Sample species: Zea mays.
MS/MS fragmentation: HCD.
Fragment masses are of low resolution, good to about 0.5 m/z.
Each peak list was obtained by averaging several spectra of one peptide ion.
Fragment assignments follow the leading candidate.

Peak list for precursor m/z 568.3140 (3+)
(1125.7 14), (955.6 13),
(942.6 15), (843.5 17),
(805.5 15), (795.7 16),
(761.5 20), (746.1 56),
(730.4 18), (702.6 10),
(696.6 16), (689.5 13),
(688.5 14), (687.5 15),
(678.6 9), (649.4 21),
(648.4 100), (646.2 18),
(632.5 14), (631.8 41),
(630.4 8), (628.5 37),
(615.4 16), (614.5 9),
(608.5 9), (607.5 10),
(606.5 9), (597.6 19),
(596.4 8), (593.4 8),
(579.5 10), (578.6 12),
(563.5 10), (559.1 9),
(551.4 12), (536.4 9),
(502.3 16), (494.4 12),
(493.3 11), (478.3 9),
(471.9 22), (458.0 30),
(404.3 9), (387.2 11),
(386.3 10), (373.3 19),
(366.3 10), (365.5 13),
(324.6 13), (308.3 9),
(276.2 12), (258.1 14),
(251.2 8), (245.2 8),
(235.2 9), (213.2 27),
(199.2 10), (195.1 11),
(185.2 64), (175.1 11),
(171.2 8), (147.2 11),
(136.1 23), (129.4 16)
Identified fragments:
  147.2 y1 +K
  276.2 y2 +E
  404.3 y3 +Q
  551.4 y4 +F
  648.4 y5 +P
  761.5 y6 +L
  955.6 y8 +GH
  478.3 y8++
  1125.7 y10 +GL
  563.5 y10++
  631.8 y11++ +H
  696.6 y12++ +E
  746.1 y13++ +V
  795.7 y14++ +V
  213.2 b2 +LV
  805.5 b8
  942.6 b9 +H
  471.9 b9++
  386.3 y3-H2O
  630.4 y5-H2O
  687.5 y12-H2O++
  185.2 a2
  607.5 a6
  649.4 y5 M+1
Interpretation: LVVEHGLGHLPFQEK (0.99)
Modifications: none
Chemical formula: C79H123N21O21
Calculated monoisotopic mass: 1701.9202 Da
Share of listed intensity explained: 51%
Bonds covered: 13 of 14
Residues the ladder does not order: G6-L7